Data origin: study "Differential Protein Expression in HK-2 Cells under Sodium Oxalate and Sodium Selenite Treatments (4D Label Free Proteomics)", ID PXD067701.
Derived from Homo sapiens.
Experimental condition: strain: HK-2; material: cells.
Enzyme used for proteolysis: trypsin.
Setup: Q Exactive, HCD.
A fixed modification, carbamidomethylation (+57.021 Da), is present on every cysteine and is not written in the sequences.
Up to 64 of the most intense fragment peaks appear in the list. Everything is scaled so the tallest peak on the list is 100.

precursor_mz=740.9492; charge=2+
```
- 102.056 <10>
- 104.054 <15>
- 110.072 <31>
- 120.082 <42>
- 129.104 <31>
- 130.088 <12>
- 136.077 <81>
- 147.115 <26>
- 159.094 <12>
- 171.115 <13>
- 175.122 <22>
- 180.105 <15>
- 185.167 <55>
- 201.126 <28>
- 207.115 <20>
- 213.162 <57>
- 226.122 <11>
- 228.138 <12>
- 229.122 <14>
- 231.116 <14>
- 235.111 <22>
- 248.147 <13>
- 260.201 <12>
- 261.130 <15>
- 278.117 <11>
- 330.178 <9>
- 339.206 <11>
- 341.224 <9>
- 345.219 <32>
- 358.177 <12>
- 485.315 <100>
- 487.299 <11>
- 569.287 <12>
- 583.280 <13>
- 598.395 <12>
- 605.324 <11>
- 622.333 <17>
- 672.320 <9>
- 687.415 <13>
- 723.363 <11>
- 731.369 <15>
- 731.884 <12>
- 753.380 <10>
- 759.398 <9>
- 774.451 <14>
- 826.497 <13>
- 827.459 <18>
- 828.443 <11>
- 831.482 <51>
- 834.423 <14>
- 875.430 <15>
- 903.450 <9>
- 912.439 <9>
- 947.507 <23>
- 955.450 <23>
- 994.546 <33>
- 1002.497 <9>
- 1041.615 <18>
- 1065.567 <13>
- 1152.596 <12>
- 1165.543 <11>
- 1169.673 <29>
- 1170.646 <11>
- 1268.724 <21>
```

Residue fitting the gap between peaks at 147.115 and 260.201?
The difference is 113.086, which corresponds to leucine or isoleucine (L/I), residue mass 113.084.

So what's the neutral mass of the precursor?
From (m/z − 1.00728) × 2 we get 1479.884 Da.

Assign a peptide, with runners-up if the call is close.
LVVGASQDIIPQLK
Estimated confidence: near certain

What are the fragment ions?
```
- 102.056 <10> [none]
- 104.054 <15> [none]
- 110.072 <31> [none]
- 120.082 <42> [none]
- 129.104 <31> [y1-18]
- 130.088 <12> [y1-17]
- 136.077 <81> [none]
- 147.115 <26> [y1]
- 159.094 <12> [none]
- 171.115 <13> [none]
- 175.122 <22> [none]
- 180.105 <15> [none]
- 185.167 <55> [a2]
- 201.126 <28> [none]
- 207.115 <20> [none]
- 213.162 <57> [b2]
- 226.122 <11> [none]
- 228.138 <12> [int(VGA)]
- 229.122 <14> [none]
- 231.116 <14> [none]
- 235.111 <22> [none]
- 248.147 <13> [none]
- 260.201 <12> [y2]
- 261.130 <15> [none]
- 278.117 <11> [none]
- 330.178 <9> [none]
- 339.206 <11> [int(IPQ)]
- 341.224 <9> [none]
- 345.219 <32> [none]
- 358.177 <12> [none]
- 485.315 <100> [y4]
- 487.299 <11> [none]
- 569.287 <12> [none]
- 583.280 <13> [none]
- 598.395 <12> [y5]
- 605.324 <11> [none]
- 622.333 <17> [none]
- 672.320 <9> [none]
- 687.415 <13> [none]
- 723.363 <11> [none]
- 731.369 <15> [none]
- 731.884 <12> [none]
- 753.380 <10> [b8-17]
- 759.398 <9> [none]
- 774.451 <14> [none]
- 826.497 <13> [y7]
- 827.459 <18> [none]
- 828.443 <11> [none]
- 831.482 <51> [none]
- 834.423 <14> [none]
- 875.430 <15> [none]
- 903.450 <9> [none]
- 912.439 <9> [none]
- 947.507 <23> [none]
- 955.450 <23> [none]
- 994.546 <33> [none]
- 1002.497 <9> [none]
- 1041.615 <18> [y9]
- 1065.567 <13> [none]
- 1152.596 <12> [none]
- 1165.543 <11> [none]
- 1169.673 <29> [y11]
- 1170.646 <11> [none]
- 1268.724 <21> [y12]
```

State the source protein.
Catechol O-methyltransferase (COMT, P21964), residues 164 to 177.